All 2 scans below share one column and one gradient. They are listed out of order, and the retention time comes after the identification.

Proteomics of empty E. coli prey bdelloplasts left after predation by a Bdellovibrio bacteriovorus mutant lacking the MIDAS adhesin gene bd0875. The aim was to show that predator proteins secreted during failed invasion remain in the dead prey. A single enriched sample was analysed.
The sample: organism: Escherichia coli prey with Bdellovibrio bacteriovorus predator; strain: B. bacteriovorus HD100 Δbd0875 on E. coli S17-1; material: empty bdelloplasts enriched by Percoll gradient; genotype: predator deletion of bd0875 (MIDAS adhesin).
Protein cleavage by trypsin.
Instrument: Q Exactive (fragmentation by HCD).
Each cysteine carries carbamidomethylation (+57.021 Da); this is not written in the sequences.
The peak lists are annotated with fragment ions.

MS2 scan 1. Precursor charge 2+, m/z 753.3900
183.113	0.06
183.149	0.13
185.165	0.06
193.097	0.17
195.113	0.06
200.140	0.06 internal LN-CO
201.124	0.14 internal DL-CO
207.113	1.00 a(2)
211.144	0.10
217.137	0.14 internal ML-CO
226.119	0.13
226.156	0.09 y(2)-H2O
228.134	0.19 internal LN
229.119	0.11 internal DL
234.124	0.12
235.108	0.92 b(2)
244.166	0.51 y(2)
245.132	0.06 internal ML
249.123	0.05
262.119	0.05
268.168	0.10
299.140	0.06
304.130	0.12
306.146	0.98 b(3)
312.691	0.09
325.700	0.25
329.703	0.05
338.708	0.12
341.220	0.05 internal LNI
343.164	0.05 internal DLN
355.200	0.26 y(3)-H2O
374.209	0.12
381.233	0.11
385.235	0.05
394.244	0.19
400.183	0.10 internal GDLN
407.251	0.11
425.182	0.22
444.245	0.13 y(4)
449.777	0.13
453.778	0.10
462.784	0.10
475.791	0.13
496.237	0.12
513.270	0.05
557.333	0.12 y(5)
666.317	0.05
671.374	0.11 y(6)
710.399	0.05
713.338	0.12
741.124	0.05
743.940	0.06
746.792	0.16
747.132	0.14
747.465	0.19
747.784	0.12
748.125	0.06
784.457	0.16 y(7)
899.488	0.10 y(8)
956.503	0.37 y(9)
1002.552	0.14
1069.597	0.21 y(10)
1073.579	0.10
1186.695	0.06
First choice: SFAMLGDLNIAEPK (prob. 99%)
Recorded at 80.0 min

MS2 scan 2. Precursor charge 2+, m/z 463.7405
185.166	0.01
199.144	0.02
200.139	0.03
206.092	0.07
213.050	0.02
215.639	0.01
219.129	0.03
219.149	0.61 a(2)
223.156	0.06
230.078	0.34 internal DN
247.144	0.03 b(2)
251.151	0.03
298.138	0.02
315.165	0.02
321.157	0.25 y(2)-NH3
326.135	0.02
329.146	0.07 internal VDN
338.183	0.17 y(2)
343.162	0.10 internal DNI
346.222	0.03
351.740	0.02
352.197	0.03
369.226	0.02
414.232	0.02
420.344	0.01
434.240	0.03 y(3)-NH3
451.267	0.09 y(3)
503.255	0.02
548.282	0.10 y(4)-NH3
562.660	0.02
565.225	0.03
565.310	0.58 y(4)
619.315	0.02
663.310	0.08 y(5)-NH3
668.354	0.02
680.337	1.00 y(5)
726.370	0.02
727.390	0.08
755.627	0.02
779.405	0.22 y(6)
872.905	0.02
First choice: FVDNIYR (prob. 99%)
Recorded at 22.6 min